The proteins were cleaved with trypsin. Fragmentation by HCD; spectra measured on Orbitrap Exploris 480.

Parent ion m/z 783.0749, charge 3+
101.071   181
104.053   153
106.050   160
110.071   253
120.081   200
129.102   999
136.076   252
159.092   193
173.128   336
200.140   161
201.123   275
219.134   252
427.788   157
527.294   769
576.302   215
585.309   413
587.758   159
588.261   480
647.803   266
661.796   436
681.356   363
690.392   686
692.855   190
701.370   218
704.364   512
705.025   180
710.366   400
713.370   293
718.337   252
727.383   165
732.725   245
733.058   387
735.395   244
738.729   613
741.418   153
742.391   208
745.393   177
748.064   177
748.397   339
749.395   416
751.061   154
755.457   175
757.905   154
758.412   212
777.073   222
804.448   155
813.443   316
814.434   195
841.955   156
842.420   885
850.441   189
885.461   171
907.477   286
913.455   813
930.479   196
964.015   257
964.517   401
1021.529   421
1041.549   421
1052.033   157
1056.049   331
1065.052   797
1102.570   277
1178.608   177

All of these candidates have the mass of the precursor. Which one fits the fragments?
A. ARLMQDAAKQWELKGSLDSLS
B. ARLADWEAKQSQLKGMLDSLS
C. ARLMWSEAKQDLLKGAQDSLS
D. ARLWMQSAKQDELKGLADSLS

Answer: B, ARLADWEAKQSQLKGMLDSLS.

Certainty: 0.99
Peak annotations:
y1: 106.050
y2: 219.134
y8: 850.441
y11: 1178.608
b5: 527.294
b6: 713.370
b7: 842.420
b8: 913.455
b9: 1041.549
b10^2: 585.309
b12^2: 692.855
b13^2: 749.395
b14^2: 813.443
b15^2: 841.955
b16^2: 907.477
b17^2: 964.015
b18^2: 1021.529
b19^2: 1065.052
y2-H2O: 201.123
y19-NH3^2: 1052.033
b10-H2O^2: 576.302
b19-H2O^2: 1056.049
a8: 885.461
parent-H2O^3: 777.073
int AK: 200.140
immonium Q: 101.071
immonium M: 104.053
immonium W: 159.092
b17^2 isotope: 964.517